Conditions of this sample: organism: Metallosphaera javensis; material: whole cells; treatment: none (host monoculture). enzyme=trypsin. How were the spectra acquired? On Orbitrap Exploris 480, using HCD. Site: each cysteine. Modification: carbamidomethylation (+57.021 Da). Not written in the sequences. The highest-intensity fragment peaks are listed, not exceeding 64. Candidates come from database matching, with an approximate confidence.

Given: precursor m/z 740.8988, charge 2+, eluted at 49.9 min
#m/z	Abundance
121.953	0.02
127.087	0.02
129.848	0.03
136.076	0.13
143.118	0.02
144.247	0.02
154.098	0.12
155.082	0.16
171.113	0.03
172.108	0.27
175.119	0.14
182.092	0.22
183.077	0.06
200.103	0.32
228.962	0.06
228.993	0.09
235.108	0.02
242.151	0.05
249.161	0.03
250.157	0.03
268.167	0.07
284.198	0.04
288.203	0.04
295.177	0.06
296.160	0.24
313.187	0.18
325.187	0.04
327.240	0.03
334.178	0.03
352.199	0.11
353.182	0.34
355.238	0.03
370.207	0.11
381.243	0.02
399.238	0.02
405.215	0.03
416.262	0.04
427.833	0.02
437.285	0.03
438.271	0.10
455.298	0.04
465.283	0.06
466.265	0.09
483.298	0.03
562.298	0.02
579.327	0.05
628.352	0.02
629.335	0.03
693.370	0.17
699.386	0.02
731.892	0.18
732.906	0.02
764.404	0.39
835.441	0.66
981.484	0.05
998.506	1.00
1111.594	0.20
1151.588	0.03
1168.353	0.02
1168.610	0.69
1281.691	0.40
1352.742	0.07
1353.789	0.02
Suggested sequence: QALGLYAANYQLR
P(correct): 0.50
Runners-up: QALGLYAANYQIR - 0.50
Mass alone cannot separate the I and L versions.
Observed mass: 1479.783 Da
Interpreted peaks (first sequence): [(175.119, "y1 +R"), (288.203, "y2 +L"), (416.262, "y3 +Q"), (579.327, "y4 +Y"), (693.370, "y5 +N"), (764.404, "y6 +A"), (835.441, "y7 +A"), (998.506, "y8 +Y"), (1111.594, "y9 +L"), (1168.610, "y10 +G"), (1281.691, "y11 +L"), (1352.742, "y12 +A"), (200.103, "b2 +QA"), (313.187, "b3 +L"), (370.207, "b4 +G"), (483.298, "b5 +L"), (399.238, "y3-NH3"), (562.298, "y4-NH3"), (981.484, "y8-NH3"), (1151.588, "y10-NH3"), (182.092, "b2-H2O"), (183.077, "b2-NH3"), (295.177, "b3-H2O"), (296.160, "b3-NH3"), (352.199, "b4-H2O"), (353.182, "b4-NH3"), (465.283, "b5-H2O"), (466.265, "b5-NH3"), (628.352, "b6-H2O"), (629.335, "b6-NH3"), (699.386, "b7-H2O"), (172.108, "a2"), (455.298, "a5"), (731.892, "prec-H2O++"), (143.118, "int LG-CO"), (171.113, "int LG"), (235.108, "int YA"), (242.151, "int QL"), (284.198, "int LGL"), (334.178, "int GLY"), (405.215, "int YQL"), (136.076, "immonium Y")]